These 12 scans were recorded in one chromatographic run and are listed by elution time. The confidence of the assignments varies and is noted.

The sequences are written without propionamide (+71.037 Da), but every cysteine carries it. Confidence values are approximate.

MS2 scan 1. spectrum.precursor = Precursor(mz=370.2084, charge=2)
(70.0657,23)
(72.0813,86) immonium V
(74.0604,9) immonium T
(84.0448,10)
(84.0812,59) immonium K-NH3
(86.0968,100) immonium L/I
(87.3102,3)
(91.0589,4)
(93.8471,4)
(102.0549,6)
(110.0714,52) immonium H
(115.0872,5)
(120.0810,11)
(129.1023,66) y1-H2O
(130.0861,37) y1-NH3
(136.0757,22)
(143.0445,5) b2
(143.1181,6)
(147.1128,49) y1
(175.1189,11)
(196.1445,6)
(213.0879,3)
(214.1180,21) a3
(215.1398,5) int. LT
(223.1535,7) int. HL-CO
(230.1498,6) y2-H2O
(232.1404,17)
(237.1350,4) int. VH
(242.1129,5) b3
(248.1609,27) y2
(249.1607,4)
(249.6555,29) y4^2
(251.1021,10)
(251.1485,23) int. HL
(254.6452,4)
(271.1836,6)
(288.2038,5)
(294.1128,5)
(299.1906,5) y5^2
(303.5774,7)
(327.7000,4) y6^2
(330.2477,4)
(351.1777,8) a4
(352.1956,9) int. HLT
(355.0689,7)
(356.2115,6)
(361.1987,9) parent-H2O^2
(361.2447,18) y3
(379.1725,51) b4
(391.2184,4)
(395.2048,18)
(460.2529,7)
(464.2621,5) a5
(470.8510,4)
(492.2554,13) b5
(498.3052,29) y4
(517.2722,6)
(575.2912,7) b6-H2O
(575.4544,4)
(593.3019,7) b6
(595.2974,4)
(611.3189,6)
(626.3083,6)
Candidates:
- [+27.9949]-GGVHLTK | medium, 80%
Observed mass: 738.402 Da

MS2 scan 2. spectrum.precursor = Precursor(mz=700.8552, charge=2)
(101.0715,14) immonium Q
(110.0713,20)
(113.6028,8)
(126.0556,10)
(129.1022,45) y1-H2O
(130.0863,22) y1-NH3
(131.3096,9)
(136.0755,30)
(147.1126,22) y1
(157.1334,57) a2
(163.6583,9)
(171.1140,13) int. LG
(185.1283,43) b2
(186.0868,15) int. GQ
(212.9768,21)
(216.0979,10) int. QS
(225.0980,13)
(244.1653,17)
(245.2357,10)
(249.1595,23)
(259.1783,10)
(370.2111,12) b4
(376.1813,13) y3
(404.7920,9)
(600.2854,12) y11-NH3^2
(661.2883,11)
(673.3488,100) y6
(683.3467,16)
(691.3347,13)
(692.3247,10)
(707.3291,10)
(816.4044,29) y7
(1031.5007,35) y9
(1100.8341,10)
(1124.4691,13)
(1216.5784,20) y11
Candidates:
- ALGQSQE[+14.0157]PSLNDK | fairly high, 90%
Theoretical neutral mass: 1399.6943 Da | Error: +1.1 ppm | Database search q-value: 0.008 | Organism: Bos taurus | Observed mass: 1399.696 Da

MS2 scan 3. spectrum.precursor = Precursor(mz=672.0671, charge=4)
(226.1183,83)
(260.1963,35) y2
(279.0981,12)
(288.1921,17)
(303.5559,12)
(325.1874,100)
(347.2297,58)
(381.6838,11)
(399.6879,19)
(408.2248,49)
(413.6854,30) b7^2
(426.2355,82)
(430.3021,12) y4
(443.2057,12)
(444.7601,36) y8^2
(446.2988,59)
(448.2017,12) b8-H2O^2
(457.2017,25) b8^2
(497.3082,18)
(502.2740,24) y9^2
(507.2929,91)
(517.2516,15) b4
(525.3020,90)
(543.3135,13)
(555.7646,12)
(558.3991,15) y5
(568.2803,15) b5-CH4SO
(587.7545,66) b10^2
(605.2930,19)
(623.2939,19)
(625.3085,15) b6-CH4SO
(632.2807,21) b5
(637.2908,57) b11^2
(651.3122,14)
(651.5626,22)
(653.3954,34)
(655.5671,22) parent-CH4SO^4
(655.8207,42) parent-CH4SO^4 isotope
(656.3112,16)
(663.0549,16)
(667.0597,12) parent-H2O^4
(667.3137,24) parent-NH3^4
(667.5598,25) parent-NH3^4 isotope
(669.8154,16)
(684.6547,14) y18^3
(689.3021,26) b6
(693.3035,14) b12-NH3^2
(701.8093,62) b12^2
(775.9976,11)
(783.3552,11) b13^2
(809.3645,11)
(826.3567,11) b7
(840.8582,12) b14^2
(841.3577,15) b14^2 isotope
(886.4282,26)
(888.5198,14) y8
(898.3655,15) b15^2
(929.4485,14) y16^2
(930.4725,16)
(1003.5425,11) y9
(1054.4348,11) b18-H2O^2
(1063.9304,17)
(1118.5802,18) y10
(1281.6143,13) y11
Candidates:
- RM[+15.9949]VNN[+0.9840]GHSFNVEYDDSQDKAVLK via the M+2 peak | fairly high, 90%
Theoretical neutral mass: 2682.2344 Da | Organism: Bos taurus | Observed mass: 2684.239 Da (M+2 peak)

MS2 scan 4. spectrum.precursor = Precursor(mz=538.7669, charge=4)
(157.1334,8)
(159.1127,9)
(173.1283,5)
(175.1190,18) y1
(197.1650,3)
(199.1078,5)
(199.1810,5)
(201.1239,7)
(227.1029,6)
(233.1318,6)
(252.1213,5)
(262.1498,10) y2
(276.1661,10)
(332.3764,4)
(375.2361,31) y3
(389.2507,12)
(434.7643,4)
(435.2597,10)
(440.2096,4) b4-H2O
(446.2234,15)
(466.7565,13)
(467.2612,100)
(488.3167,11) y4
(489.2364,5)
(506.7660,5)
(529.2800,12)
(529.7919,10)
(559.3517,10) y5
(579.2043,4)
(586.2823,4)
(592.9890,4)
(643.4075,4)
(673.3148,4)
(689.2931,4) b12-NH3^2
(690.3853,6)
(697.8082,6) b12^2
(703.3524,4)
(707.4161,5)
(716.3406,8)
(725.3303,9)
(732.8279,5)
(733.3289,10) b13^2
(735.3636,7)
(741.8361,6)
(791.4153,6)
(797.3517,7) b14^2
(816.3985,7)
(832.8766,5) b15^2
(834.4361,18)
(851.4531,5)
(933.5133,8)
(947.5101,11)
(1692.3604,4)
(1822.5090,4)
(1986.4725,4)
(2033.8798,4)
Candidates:
- EAEKLESEHPDQ[+0.9840]AQAILSR | medium, 75%
Observed mass: 2151.038 Da

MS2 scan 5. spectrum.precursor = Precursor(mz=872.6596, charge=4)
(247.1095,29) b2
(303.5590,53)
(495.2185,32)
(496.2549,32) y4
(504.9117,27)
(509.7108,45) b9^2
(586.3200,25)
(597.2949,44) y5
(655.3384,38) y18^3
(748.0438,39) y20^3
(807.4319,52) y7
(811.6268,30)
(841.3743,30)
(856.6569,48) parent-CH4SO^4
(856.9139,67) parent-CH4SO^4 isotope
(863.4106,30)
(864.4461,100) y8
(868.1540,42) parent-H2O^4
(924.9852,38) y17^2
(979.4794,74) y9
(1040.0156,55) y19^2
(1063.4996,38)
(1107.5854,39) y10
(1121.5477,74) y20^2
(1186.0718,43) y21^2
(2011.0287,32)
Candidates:
- M[+15.9949]VNN[+0.9840]GHSFNVEYDDSQDKAVLKDGPLTGTYR | low, 50%
- M[+15.9949]VNNGHSFNVEYDDSQDKAVLKDGPLTGTYR via the M+1 peak | very low, 20%
- M[+15.9949]VN[+0.9840]NGHSFNVEYDDSQDKAVLKDGPLTGTYR | very low, 10%
- M[+15.9949]VNNGHSFN[+0.9840]VEYDDSQDKAVLKDGPLTGTYR | very low, 5%
The extra dalton could be deamidation or an isotope peak.
Organism: Bos taurus | Observed mass: 3486.609 Da

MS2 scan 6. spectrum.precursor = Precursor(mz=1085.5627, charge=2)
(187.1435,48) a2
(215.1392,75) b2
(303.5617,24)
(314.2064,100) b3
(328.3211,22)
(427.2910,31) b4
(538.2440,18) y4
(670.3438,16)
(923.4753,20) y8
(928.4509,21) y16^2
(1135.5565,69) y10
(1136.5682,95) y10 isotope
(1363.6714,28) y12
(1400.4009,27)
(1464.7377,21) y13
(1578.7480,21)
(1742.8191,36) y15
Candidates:
- TIVLYDTN[+0.9840]LPDVSAKDFEK via the M+1 peak | low, 50%
- TIVLYDTNLPDVSAKDFEK via the M+2 peak | low, 40%
The extra dalton could be deamidation or an isotope peak.
Organism: Bos taurus | Observed mass: 2169.111 Da (M+1 peak)

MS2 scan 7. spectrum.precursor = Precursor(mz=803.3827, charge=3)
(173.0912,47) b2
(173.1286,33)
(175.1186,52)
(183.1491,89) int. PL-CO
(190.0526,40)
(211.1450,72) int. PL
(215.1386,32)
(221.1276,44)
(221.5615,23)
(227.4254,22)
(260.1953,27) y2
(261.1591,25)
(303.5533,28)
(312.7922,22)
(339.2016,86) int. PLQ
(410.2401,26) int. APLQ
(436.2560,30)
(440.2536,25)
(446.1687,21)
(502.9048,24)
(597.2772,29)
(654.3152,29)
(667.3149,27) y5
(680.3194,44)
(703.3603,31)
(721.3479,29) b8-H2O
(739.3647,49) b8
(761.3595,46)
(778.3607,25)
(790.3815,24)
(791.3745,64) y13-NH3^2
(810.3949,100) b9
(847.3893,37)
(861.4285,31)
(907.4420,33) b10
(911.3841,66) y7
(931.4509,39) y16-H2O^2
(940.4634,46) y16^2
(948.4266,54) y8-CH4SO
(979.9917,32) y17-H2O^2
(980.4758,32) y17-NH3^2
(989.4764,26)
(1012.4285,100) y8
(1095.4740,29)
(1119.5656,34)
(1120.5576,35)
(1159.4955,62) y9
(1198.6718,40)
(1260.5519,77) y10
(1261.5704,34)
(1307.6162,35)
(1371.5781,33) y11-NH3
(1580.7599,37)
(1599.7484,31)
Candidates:
- ATSN[+0.9840]GPPLAPLQTFTDEEM[+15.9949]MIK | low, 45%
- ATSN[+0.9840]GPPLAPLQTFTDEEMM[+15.9949]IK | low, 45%
The fragments leave the site open.
Organism: Bos taurus | Observed mass: 2407.126 Da

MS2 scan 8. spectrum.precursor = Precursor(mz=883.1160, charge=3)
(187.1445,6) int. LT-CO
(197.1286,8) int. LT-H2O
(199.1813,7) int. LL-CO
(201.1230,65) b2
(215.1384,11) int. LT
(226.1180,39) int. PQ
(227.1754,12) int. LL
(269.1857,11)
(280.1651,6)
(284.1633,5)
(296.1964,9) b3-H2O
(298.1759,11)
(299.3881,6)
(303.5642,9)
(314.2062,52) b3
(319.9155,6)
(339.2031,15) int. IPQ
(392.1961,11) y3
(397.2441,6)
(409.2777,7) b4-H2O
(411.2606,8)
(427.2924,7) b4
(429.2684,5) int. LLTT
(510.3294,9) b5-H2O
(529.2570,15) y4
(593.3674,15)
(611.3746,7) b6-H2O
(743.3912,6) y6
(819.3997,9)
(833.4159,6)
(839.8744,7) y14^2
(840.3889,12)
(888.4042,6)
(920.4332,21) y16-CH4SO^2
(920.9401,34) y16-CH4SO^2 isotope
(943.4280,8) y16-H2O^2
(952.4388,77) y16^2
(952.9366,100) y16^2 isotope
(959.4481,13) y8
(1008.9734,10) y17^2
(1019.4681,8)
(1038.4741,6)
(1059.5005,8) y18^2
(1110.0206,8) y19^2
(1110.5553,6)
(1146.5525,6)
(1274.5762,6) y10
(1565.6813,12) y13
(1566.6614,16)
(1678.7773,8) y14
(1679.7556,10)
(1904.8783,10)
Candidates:
- SLLLTTIPQIGSM[+15.9949]EWSETLHNMK via the M+2 peak | high, 98%
Theoretical neutral mass: 2644.3241 Da | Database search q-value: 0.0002 | Organism: Bos taurus | Observed mass: 2646.326 Da (M+2 peak)

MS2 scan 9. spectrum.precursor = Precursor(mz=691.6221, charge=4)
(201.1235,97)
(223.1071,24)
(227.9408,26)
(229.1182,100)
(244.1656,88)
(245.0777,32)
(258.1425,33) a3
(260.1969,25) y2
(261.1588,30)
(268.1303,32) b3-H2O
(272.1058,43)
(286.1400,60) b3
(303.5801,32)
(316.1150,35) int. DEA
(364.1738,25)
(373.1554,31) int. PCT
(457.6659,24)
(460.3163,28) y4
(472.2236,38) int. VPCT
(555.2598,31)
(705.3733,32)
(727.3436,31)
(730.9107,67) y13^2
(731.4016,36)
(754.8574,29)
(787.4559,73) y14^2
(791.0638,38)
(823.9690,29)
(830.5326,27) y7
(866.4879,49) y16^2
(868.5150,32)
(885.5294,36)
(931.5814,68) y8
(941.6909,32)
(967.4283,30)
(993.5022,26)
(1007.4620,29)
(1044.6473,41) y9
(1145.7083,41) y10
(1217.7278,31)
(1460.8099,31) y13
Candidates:
- GEVPCTVTTASALDEATLTELKTVLK via the M+2 peak | fairly high, 90%
Theoretical neutral mass: 2760.4467 Da | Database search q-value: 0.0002 | Organism: Bos taurus | Observed mass: 2762.459 Da (M+2 peak)

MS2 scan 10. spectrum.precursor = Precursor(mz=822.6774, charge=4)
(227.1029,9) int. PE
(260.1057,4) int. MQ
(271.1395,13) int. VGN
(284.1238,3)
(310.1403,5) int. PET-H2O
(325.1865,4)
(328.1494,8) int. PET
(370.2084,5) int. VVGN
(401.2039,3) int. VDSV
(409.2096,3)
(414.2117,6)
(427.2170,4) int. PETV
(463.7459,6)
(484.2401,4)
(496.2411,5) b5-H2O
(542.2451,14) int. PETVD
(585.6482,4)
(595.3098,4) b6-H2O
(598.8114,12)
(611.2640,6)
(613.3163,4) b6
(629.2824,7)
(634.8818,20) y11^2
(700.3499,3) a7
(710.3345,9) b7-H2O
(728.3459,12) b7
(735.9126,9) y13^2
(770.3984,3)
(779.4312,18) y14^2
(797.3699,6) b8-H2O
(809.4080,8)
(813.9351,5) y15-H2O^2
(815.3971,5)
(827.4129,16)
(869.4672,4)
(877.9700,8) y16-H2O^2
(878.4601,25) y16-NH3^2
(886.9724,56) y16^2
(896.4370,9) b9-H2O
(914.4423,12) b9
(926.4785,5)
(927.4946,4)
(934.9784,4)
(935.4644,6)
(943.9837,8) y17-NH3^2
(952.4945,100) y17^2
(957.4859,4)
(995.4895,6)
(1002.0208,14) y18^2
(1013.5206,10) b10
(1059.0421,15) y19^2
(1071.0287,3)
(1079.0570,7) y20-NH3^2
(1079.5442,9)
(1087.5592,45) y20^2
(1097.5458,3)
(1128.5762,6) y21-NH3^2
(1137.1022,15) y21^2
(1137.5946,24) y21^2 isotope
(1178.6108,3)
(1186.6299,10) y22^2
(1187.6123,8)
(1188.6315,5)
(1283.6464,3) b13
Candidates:
- VSPETVDSVVVGNVMQSSSDAIYLARHVGLR via the M+2 peak | fairly high, 90%
Theoretical neutral mass: 3284.6823 Da | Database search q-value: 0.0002 | Organism: Bos taurus | Observed mass: 3286.680 Da (M+2 peak)

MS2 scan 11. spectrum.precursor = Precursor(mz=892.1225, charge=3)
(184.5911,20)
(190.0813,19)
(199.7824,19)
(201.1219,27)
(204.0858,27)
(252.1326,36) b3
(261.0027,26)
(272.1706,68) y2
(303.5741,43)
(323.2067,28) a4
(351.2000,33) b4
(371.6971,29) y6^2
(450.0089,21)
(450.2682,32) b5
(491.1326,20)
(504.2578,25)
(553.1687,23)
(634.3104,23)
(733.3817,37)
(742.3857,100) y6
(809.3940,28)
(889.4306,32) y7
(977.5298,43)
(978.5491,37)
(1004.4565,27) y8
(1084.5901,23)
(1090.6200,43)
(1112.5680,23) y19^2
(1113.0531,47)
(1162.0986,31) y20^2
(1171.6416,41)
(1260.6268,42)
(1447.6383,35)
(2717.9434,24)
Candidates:
- GPPVVLEATLHLAEIEDM[+15.9949]PPFEPR via the M+1 peak | fairly high, 90%
Theoretical neutral mass: 2672.3520 Da | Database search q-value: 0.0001 | Organism: Bos taurus | Observed mass: 2673.346 Da (M+1 peak)

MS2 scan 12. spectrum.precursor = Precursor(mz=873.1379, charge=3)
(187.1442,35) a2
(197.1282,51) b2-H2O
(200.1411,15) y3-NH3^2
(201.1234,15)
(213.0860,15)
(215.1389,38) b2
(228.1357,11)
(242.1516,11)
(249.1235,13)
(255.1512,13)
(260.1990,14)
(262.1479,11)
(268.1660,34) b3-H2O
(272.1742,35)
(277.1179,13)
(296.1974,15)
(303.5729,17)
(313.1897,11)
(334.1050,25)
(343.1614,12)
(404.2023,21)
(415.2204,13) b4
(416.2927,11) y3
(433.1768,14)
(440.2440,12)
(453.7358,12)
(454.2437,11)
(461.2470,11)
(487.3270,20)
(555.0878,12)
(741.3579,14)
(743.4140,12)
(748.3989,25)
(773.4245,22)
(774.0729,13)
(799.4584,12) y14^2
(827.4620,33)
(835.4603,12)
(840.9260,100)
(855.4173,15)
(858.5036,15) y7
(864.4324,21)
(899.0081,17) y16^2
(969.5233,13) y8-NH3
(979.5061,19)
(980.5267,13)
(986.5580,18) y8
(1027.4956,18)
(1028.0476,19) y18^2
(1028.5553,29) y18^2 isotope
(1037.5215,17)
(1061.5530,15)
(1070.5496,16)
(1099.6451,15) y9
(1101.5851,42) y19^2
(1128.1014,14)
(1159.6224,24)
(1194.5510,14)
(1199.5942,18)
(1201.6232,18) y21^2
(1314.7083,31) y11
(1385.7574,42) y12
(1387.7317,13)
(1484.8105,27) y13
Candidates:
- LTAEFEEAQLVASQLQAELEKLR via the M+1 peak | fairly high, 90%
Theoretical neutral mass: 2615.3806 Da | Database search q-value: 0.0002 | Organism: Bos taurus | Observed mass: 2616.392 Da (M+1 peak)

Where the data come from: The specimen is from Bos taurus. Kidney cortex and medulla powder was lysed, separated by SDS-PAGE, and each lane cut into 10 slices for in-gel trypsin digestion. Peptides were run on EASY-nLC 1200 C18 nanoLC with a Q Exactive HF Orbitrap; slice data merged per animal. The sample: strain: German Holstein; material: kidney cortex and medulla; medium: total mixed ration, 15% crude protein. The peptides come from proteins digested with trypsin. For these measurements the instrument was Q Exactive HF.